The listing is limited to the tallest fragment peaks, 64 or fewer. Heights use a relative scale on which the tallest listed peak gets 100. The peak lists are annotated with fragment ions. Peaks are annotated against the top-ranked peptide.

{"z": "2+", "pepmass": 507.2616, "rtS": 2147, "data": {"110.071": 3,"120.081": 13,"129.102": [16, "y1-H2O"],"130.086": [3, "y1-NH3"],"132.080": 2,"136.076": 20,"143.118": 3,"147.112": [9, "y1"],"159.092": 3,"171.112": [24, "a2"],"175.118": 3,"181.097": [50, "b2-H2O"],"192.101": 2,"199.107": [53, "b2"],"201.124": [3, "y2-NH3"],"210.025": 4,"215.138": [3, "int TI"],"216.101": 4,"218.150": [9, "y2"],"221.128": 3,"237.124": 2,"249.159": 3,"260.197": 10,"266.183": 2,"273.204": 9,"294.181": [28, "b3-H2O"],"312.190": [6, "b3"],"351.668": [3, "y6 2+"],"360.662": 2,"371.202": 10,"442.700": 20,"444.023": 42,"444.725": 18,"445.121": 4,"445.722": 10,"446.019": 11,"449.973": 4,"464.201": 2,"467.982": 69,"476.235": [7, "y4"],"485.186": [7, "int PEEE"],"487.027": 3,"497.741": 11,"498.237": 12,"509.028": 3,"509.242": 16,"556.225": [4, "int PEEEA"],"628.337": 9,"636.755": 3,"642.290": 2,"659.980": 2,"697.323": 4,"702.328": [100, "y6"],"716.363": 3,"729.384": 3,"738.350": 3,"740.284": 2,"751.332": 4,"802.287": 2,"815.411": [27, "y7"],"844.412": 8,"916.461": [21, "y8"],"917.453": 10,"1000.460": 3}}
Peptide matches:
- PTIPEEEAK	0.99
Chemical formula: C44H72N10O17; Error: +0.9 ppm; Matched intensity: 49%; Cleavages seen: 6 of 8; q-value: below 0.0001; Species: Homo sapiens; Observed mass: 1012.509 Da; Cleavage: one end was not made by the enzyme; Stretches of unproven order: P4-E5

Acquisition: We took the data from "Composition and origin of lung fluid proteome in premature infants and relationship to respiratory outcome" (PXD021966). The sample under study is from Homo sapiens. Conditions of this sample: material: tracheal aspirate; clinical group: intubated premature infant with lung injury. Protein digestion was performed with trypsin. The peptide ions were fragmented by HCD; the mass spectrometer was Q Exactive.